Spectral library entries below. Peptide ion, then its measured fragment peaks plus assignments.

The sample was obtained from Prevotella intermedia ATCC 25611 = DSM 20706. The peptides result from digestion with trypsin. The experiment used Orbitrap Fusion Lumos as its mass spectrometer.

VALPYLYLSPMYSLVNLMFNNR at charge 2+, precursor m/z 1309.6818
> 106.587 = 3
> 109.226 = 4
> 122.932 = 5
> 129.102 = 6
> 142.577 = 5
> 171.113 = 8 (b2)
> 182.000 = 5
> 232.585 = 6
> 233.128 = 21 (int PY-CO)
> 261.124 = 45 (int PY)
> 275.065 = 6
> 280.896 = 6
> 284.195 = 7 (b3)
> 287.902 = 6
> 331.198 = 6
> 346.212 = 7
> 361.294 = 7
> 374.208 = 48 (int LPY)
> 391.465 = 6
> 456.909 = 8
> 509.278 = 16
> 537.271 = 20 (int PYLY)
> 544.313 = 19 (b5)
> 550.276 = 12 (y4)
> 596.309 = 6
> 630.925 = 8
> 650.357 = 13 (int PYLYL)
> 657.399 = 7 (b6)
> 661.737 = 7
> 663.656 = 7
> 681.314 = 16 (y5)
> 707.378 = 14
> 721.394 = 15
> 820.459 = 16 (b7)
> 908.444 = 20 (y7)
> 1007.511 = 11 (y8)
> 1207.625 = 15 (y10)
> 1371.696 = 11
> 1598.780 = 100 (y13)
> 1685.814 = 70 (y14)
> 1798.893 = 23 (y15)
> 1799.892 = 33 (y15 isotope)
> 1961.959 = 34 (y16)
Match confidence: 0.99

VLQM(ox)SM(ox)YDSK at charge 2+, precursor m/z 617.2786
> 86.096 = 24 (L/I immonium)
> 91.046 = 10
> 94.850 = 9
> 101.071 = 31 (Q immonium)
> 105.894 = 9
> 110.071 = 28
> 111.055 = 10
> 114.655 = 12
> 129.102 = 68 (y1-H2O)
> 130.086 = 32 (y1-NH3)
> 136.076 = 25 (Y immonium)
> 140.857 = 13
> 142.917 = 13
> 144.550 = 14
> 147.113 = 45 (y1)
> 157.109 = 14
> 159.059 = 17
> 159.077 = 15
> 159.113 = 31
> 171.077 = 16
> 175.119 = 21
> 178.248 = 33
> 185.165 = 100 (a2)
> 195.077 = 20
> 198.151 = 15
> 213.159 = 36 (b2)
> 232.231 = 16
> 234.145 = 79 (y2)
> 240.024 = 17
> 242.150 = 18
> 258.146 = 28
> 307.145 = 16
> 341.219 = 22 (b3)
> 349.172 = 19 (y3)
> 371.204 = 51
> 371.227 = 17
> 384.203 = 62
> 394.365 = 18
> 470.199 = 19
> 470.690 = 28
> 502.196 = 50 (y8-H2O²⁺)
> 512.236 = 21 (y4)
> 554.700 = 17
> 599.328 = 20
> 609.269 = 27
> 609.321 = 22
> 682.305 = 34 (y6-CH4SO)
> 746.302 = 41 (y6)
> 806.543 = 16
> 829.341 = 62 (y7-CH4SO)
> 893.338 = 56 (y7)
> 919.501 = 43
> 927.441 = 36
> 940.370 = 41
> 957.404 = 30 (y8-CH4SO)
> 960.482 = 23
> 1004.369 = 25 (y8-NH3)
> 1021.400 = 39 (y8)
> 1048.544 = 20
Match confidence: 0.99

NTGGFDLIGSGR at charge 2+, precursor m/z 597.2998
> 86.096 = 18 (L/I immonium)
> 110.071 = 12
> 120.080 = 23 (F immonium)
> 129.066 = 5
> 129.102 = 18
> 130.086 = 8
> 136.075 = 26
> 143.081 = 9
> 147.113 = 23
> 171.076 = 20
> 175.119 = 11 (y1)
> 178.246 = 12
> 185.165 = 4
> 188.103 = 35 (a2)
> 198.087 = 9 (b2-H2O)
> 199.071 = 7 (b2-NH3)
> 205.109 = 5
> 216.098 = 38 (b2)
> 225.098 = 6
> 236.066 = 8
> 249.098 = 15
> 255.108 = 4 (b3-H2O)
> 267.109 = 4
> 277.093 = 14
> 295.103 = 12
> 310.176 = 20
> 319.173 = 8 (y3)
> 330.141 = 6 (b4)
> 376.194 = 48 (y4)
> 449.212 = 5
> 457.245 = 11
> 483.229 = 8
> 489.278 = 38 (y5)
> 492.185 = 8
> 509.280 = 8
> 510.194 = 9
> 518.284 = 15
> 524.745 = 5
> 558.277 = 5
> 565.782 = 10
> 570.328 = 7
> 578.794 = 10
> 587.798 = 22
> 602.362 = 31 (y6)
> 605.269 = 12
> 623.279 = 12
> 717.389 = 38 (y7)
> 721.326 = 11
> 736.362 = 12
> 740.369 = 12
> 762.391 = 9
> 811.472 = 11
> 833.431 = 14
> 864.458 = 20 (y8)
> 868.393 = 6
> 883.429 = 4
> 898.504 = 34
> 921.479 = 32 (y9)
> 946.513 = 14
> 965.450 = 5
> 978.382 = 5
> 978.500 = 100 (y10)
> 1080.511 = 4
> 1089.531 = 11
Match confidence: 0.99

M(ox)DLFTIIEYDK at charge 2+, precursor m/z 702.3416
> 110.071 = 7
> 120.081 = 21 (F immonium)
> 125.059 = 7
> 129.102 = 24 (y1-H2O)
> 130.086 = 10 (y1-NH3)
> 136.076 = 14 (Y immonium)
> 142.218 = 6
> 147.113 = 22 (y1)
> 159.092 = 8
> 169.085 = 14
> 169.097 = 5
> 178.249 = 6
> 184.793 = 7
> 186.535 = 5
> 191.085 = 7
> 199.071 = 32 (b2-CH4SO)
> 217.064 = 17
> 221.103 = 6
> 249.098 = 9
> 249.122 = 7 (int FT)
> 257.492 = 6
> 262.140 = 23 (y2)
> 263.070 = 97 (b2)
> 267.109 = 13
> 284.124 = 36
> 284.160 = 8
> 286.723 = 7
> 294.181 = 9
> 312.155 = 22 (b3-CH4SO)
> 344.196 = 15 (int LFT-H2O)
> 358.144 = 7 (b3-H2O)
> 362.207 = 13 (int LFT)
> 376.154 = 100 (b3)
> 378.164 = 10
> 383.195 = 8
> 416.447 = 6
> 425.203 = 37 (y3)
> 448.184 = 7
> 457.266 = 13 (int TIIE)
> 536.236 = 10 (y4-H2O)
> 554.246 = 43 (y4)
> 565.332 = 9
> 567.303 = 13
> 597.450 = 6
> 610.334 = 9
> 633.819 = 9
> 667.329 = 48 (y5)
> 694.329 = 11
> 751.414 = 20
> 780.412 = 16 (y6)
> 813.279 = 7
> 850.478 = 7
> 881.461 = 64 (y7)
> 892.508 = 7
> 965.507 = 16
> 1010.515 = 8 (y8-H2O)
> 1028.531 = 61 (y8)
> 1036.542 = 10
> 1122.603 = 10
> 1133.601 = 12
> 1137.589 = 9
> 1141.615 = 16 (y9)
> 1142.615 = 17 (y9 isotope)
> 1266.609 = 9
Match confidence: 0.99